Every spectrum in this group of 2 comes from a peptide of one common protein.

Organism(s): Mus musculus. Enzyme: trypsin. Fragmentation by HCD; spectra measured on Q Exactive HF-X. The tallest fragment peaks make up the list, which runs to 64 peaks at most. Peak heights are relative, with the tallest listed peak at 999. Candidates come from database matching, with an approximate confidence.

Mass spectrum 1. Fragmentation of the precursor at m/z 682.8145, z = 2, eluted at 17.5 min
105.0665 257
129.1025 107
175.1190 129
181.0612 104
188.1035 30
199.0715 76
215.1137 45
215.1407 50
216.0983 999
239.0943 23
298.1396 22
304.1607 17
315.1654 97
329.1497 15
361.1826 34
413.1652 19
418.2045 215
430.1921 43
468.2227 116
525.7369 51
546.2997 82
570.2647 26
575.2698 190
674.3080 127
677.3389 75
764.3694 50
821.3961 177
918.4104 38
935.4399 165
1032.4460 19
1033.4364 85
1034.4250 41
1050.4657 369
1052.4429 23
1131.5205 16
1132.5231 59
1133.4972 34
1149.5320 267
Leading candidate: SQVDNGSMKGGER
Reliability: 99%
Fragment assignments: {"216.0983": "b2+", "1050.4657": "y10+", "1149.5320": "y11+", "418.2045": "y4+", "575.2698": "y11++", "821.3961": "y8+", "935.4399": "y9+", "175.1190": "y1+", "674.3080": "p-NH3++", "468.2227": "y9++", "315.1654": "b3+", "1033.4364": "y10-NH3+", "546.2997": "y5+", "199.0715": "b2-NH3+", "677.3389": "y6+", "525.7369": "y10++", "764.3694": "y7+", "430.1921": "b4+", "918.4104": "y9-NH3+", "361.1826": "y3+", "188.1035": "a2+", "298.1396": "b3-NH3+", "1032.4460": "y10-H2O+", "413.1652": "b4-NH3+", "304.1607": "y2+", "1131.5205": "y11-H2O+"}

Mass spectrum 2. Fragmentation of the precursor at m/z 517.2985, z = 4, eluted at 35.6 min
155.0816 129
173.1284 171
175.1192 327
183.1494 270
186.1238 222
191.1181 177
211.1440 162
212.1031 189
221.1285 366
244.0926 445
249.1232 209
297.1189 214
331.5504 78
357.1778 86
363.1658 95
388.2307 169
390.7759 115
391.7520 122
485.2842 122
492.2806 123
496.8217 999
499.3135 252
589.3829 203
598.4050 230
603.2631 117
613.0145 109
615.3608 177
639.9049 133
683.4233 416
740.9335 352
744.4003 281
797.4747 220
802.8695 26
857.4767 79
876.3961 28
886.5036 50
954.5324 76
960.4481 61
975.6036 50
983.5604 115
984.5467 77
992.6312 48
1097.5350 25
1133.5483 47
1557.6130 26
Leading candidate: TKDQLDSTGKPLVALPARR
Reliability: 99%
Fragment assignments: {"496.8217": "y9++", "244.0926": "int DQ", "740.9335": "y14++", "175.1192": "y1+", "183.1494": "int PL-CO", "499.3135": "y4+", "186.1238": "int GK", "797.4747": "y15++", "589.3829": "y11++", "211.1440": "int PL", "639.9049": "y12++", "391.7520": "y7++", "613.0145": "y17+++", "357.1778": "int DQL", "331.5504": "y9+++", "975.6036": "y9-NH3+", "992.6312": "y9+"}

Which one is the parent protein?
Transcription termination factor 2 (Ttf2, Q5NC05).

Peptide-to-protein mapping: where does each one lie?
SQVDNGSMKGGER (772-784), TKDQLDSTGKPLVALPARR (797-815).

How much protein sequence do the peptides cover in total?
Sequence coverage is 3% (32 of 1138 residues).